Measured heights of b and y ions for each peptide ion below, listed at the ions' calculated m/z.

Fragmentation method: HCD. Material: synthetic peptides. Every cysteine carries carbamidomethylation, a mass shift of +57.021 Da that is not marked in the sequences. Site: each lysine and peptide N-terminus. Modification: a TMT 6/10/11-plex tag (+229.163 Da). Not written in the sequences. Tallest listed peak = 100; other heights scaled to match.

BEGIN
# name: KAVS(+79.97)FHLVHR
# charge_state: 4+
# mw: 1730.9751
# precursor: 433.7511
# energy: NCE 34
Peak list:
156.593,3 [y2 2+]
175.119,57 [y1]
206.127,2 [y3 2+]
262.669,7 [y4 2+]
294.218,3 [b1 2+]
312.178,33 [y2]
329.736,10 [b2 2+]
331.198,14 [y5 2+]
379.270,15 [b3 2+]
403.558,2 [b6 3+]
411.246,100 [y3]
524.330,85 [y4]
604.833,3 [b6 2+]
661.389,6 [y5]
END

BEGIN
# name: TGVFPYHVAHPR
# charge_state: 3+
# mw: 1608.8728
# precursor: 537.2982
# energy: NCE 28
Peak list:
272.172,22 [y2]
358.701,67 [y6 2+]
409.231,22 [y3]
480.268,89 [y4]
487.308,56 [b3]
488.759,22 [y8 2+]
516.279,56 [b7 2+]
565.813,22 [b8 2+]
579.336,100 [y5]
634.376,89 [b4]
716.395,44 [y6]
894.492,56 [b6]
END

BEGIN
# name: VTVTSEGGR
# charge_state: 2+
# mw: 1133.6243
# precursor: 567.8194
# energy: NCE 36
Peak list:
175.119,44 [y1]
289.162,73 [y3]
329.239,58 [b1]
430.286,36 [b2]
505.237,15 [y5]
529.355,33 [b3]
606.284,22 [y6]
630.402,24 [b4]
705.353,16 [y7]
717.434,28 [b5]
806.400,100 [y8]
846.477,51 [b6]
903.498,17 [b7]
960.520,22 [b8]
END

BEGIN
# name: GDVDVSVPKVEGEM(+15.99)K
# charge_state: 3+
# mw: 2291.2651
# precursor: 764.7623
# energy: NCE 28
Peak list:
376.276,20 [y1]
402.219,60 [b2]
616.314,100 [b4]
678.400,40 [b9 2+]
696.402,100 [y8 2+]
715.382,20 [b5]
727.935,40 [b10 2+]
792.456,40 [b11 2+]
802.414,40 [b6]
838.987,40 [y11 2+]
901.483,40 [b7]
END

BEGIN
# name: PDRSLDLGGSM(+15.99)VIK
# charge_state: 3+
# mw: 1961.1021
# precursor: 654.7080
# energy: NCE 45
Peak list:
299.679,15 [b3 2+]
343.195,9 [b4 2+]
368.235,3 [y4 2+]
376.276,100 [y1]
399.737,6 [b5 2+]
442.250,33 [b2]
457.251,80 [b6 2+]
489.360,58 [y2]
513.793,3 [b7 2+]
542.303,7 [b8 2+]
570.814,15 [b9 2+]
588.428,21 [y3]
598.351,2 [b3]
614.330,21 [b10 2+]
685.383,3 [b4]
798.467,5 [b5]
913.494,29 [b6]
1083.600,3 [b8]
1140.621,5 [b9]
1227.653,6 [b10]
1586.841,2 [b13]
END

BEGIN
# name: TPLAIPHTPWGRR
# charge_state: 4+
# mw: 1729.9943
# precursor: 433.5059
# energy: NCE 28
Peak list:
175.119,4 [y1]
303.832,3 [y7 3+]
331.218,8 [b1]
336.190,25 [y5 2+]
386.714,6 [y6 2+]
455.244,10 [y7 2+]
503.770,100 [y8 2+]
541.355,13 [b3]
560.312,4 [y9 2+]
595.831,8 [y10 2+]
612.392,46 [b4]
671.374,3 [y5]
672.387,1 [b10 2+]
725.476,7 [b5]
772.421,1 [y6]
END

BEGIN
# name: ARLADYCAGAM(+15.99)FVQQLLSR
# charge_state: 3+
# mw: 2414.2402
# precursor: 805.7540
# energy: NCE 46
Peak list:
175.119,34 [y1]
229.158,14 [b2 2+]
262.151,13 [y2]
301.207,10 [b1]
375.235,10 [y3]
378.732,100 [b5 2+]
457.308,5 [b2]
460.264,9 [b6 2+]
488.319,12 [y4]
540.279,23 [b7 2+]
575.797,12 [b8 2+]
604.308,52 [b9 2+]
604.826,25 [y10 2+]
616.378,13 [y5]
639.827,24 [b10 2+]
641.430,8 [b4]
713.344,9 [b11 2+]
744.436,17 [y6]
756.457,34 [b5]
843.505,11 [y7]
919.520,6 [b6]
990.573,11 [y8]
END

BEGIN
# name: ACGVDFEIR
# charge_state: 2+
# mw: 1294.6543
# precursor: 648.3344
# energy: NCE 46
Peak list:
175.119,96 [y1]
288.203,83 [y2]
301.207,29 [b1]
417.246,4 [y3]
461.238,23 [b2]
518.259,41 [b3]
564.314,41 [y4]
617.328,17 [b4]
679.341,3 [y5]
732.355,100 [b5]
778.409,1 [y6]
835.431,4 [y7]
879.423,10 [b6]
995.461,2 [y8]
1008.466,4 [b7]
END

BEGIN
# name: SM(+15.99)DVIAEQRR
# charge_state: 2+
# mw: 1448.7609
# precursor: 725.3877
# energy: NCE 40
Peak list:
175.119,100 [y1]
317.202,14 [b1]
331.220,4 [y2]
436.259,7 [y7 2+]
459.279,10 [y3]
493.773,2 [y8 2+]
579.265,8 [b3]
588.321,2 [y4]
638.332,2 [b9 2+]
659.358,2 [y5]
678.333,6 [b4]
772.442,5 [y6]
791.417,3 [b5]
862.454,2 [b6]
871.511,13 [y7]
986.538,2 [y8]
991.497,3 [b7]
1275.656,2 [b9]
END